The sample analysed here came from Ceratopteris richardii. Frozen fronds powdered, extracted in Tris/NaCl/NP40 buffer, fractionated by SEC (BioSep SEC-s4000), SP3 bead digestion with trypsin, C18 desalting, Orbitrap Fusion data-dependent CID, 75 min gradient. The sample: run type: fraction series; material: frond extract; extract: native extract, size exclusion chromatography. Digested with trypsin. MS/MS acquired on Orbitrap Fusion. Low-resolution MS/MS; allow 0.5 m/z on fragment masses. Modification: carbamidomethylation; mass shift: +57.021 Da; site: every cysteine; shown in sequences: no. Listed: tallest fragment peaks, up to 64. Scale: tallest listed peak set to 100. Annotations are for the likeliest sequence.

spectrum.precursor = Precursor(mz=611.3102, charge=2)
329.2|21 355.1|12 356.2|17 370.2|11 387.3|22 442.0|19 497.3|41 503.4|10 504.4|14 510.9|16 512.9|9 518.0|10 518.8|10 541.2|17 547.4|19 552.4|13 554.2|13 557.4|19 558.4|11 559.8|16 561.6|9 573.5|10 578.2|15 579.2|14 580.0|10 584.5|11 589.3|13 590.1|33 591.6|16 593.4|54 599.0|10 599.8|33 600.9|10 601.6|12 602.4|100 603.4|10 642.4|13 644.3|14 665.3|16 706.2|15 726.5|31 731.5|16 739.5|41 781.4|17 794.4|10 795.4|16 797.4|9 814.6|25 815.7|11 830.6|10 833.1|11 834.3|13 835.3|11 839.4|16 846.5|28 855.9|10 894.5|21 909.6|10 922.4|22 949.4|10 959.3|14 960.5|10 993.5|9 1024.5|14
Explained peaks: 387.3 [y3 +IVR], 557.4 [y5 +GL], 731.5 [y7 +SS], 846.5 [y8 +D], 993.5 [y9 +M[Oxidation]], 497.3 [y9++], 578.2 [b5], 665.3 [b6 +S], 602.4 [p-H2O++]
Rank 1: DLM[Oxidation]DSSGLIVR
Confidence: 0.99
Other possibilities: none
Modifications: oxidation on M3
Formula: C50H88N14O19S
Calculated mass: 1220.6071 Da
Precursor mass error: -1.0 ppm
Share of listed intensity explained: 24%
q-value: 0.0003
Measured neutral mass: 1220.606 Da
Order taken from the database: D1-L2, G7-L8, I9-R11